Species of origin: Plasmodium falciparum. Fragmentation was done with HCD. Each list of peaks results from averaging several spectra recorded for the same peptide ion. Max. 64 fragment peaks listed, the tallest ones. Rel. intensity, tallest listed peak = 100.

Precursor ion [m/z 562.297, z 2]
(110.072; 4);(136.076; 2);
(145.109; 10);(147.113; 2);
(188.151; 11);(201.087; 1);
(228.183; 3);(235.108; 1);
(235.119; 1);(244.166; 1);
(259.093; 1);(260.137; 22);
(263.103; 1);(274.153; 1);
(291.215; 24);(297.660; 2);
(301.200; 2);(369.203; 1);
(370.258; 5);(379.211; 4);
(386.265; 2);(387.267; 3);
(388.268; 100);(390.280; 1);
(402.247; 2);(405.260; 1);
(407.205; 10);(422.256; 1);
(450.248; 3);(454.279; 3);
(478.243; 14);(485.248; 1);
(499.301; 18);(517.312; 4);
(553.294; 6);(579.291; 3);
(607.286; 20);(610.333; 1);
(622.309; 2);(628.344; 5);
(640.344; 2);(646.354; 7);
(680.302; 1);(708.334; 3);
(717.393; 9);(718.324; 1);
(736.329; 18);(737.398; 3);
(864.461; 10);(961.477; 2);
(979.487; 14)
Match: [iTRAQ4plex]-DFAEEPK[iTRAQ4plex] 0.99
PTMs: an iTRAQ 4-plex tag on the N-terminus and an iTRAQ 4-plex tag on K7
Molecular formula: C45[13C]6H78N10[15N]2O16
Bond coverage: 6 of 6
Ions assigned:
145.109,tag ion
201.087,AE internal
259.093,EE internal
260.137,b1+
291.215,y1+
370.258,y2-H2O+
379.211,a2+
388.268,y2+
407.205,b2+
450.248,a3+
478.243,b3+
499.301,y3-H2O+
517.312,y3+
553.294,parent-H2O++
579.291,a4+
607.286,b4+
628.344,y4-H2O+
646.354,y4+
708.334,a5+
717.393,y5+
718.324,b5-H2O+
736.329,b5+
864.461,y6+